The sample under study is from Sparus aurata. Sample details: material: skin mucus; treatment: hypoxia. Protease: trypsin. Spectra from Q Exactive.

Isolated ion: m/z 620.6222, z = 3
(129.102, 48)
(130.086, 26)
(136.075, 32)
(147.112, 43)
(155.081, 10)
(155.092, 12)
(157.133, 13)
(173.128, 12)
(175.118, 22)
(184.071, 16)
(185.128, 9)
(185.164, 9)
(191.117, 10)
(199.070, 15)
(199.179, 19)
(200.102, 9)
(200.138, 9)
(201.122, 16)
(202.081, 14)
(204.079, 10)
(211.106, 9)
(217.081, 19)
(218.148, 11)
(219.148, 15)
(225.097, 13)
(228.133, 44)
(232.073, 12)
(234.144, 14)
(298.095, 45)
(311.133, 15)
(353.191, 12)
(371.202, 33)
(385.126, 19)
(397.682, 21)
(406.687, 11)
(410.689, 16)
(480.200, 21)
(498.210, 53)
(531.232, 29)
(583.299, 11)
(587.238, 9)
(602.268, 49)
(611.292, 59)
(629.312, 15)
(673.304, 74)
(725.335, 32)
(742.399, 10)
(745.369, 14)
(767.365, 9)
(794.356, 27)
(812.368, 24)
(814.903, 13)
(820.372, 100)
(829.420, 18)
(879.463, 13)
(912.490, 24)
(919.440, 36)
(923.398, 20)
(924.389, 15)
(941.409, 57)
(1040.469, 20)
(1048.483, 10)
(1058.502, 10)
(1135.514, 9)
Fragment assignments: 147.112 = y1 +K | 234.144 = y2 +S | 371.202 = y3 +H | 531.232 = y4 +C(cam) | 602.268 = y5 +A | 673.304 = y6 +A | 820.372 = y7 +F | 410.689 = y7(2+) | 919.440 = y8 +V | 1048.483 = y9 +E | 1135.514 = y10 +S | 298.095 = b2 +HC(cam) | 385.126 = b3 +S | 498.210 = b4 +I | 611.292 = b5 +I | 725.335 = b6 +N | 812.368 = b7 +S | 406.687 = b7(2+) | 941.409 = b8 +E | 1040.469 = b9 +V | 129.102 = y1-18 | 130.086 = y1-17 | 353.191 = y3-18 | 480.200 = b4-18 | 794.356 = b7-18 | 397.682 = b7-18(2+) | 923.398 = b8-18 | 924.389 = b8-17 | 583.299 = a5 | 173.128 = internal SI-28 | 184.071 = internal NS-18 | 199.070 = internal SE-18 | 200.138 = internal IN-28 | 201.122 = internal SI | 202.081 = internal NS | 204.079 = internal AC(cam)-28 | 217.081 = internal SE | 225.097 = internal HS | 228.133 = internal IN | 232.073 = internal AC(cam)
Top candidate: HC(cam)SIINSEVFAAC(cam)HSK 0.99
Modified residues: carbamidomethylation on C2 and carbamidomethylation on C13 | Calculated mass: 1858.8454 Da | Precursor error: -0.4 ppm | Matched intensity: 77% | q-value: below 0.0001 | From protein: VWFD domain-containing protein (A0A671WTC0) | Precursor neutral mass: 1858.845 Da | Stretches of unproven order: H1-C2